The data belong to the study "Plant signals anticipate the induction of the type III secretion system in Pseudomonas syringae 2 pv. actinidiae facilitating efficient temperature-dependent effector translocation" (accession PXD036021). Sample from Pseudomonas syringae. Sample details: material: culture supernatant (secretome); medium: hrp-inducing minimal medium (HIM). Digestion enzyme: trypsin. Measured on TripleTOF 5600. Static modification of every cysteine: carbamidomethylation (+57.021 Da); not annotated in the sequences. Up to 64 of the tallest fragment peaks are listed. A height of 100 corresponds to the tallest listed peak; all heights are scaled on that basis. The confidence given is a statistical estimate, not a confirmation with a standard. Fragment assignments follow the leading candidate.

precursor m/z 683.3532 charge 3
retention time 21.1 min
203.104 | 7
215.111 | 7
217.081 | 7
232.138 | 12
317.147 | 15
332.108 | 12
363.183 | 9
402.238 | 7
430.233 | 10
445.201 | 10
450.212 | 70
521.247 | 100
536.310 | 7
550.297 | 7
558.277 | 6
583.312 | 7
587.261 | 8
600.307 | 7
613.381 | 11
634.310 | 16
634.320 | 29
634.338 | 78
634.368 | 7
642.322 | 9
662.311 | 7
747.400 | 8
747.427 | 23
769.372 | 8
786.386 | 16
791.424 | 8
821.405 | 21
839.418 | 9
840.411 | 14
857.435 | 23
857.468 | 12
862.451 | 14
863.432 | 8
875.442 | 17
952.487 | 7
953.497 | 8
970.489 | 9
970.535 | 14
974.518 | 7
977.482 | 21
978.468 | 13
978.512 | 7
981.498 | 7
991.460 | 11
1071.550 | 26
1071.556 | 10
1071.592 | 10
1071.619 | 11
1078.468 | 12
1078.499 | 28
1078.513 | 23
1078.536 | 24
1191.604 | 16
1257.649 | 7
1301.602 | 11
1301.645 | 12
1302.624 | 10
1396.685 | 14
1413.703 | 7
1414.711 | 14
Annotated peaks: {"521.247": "y5", "634.338": "y6", "450.212": "y4", "1078.513": "y10", "747.427": "y7", "857.435": "b9", "977.482": "y9", "1191.604": "y11", "786.386": "b8", "317.147": "b3", "840.411": "b9-NH3", "862.451": "y8", "1396.685": "b14-H2O", "1414.711": "b14", "970.535": "b10", "332.108": "int. TDD", "232.138": "y2", "1301.602": "b13", "430.233": "b4", "1071.556": "b11", "839.418": "b9-H2O", "363.183": "y3", "769.372": "b8-NH3", "953.497": "b10-NH3", "583.312": "b6-NH3", "203.104": "b2", "215.111": "y2-NH3", "217.081": "int. TD", "402.238": "a4"}
Possible identities: {"TTNLGLDAALTDDLLASMGR": "50%", "TTNIGLDAALTDDLLASMGR": "50%"}
These differ only by I and L, which have the same mass.
Observed mass: 2047.038 Da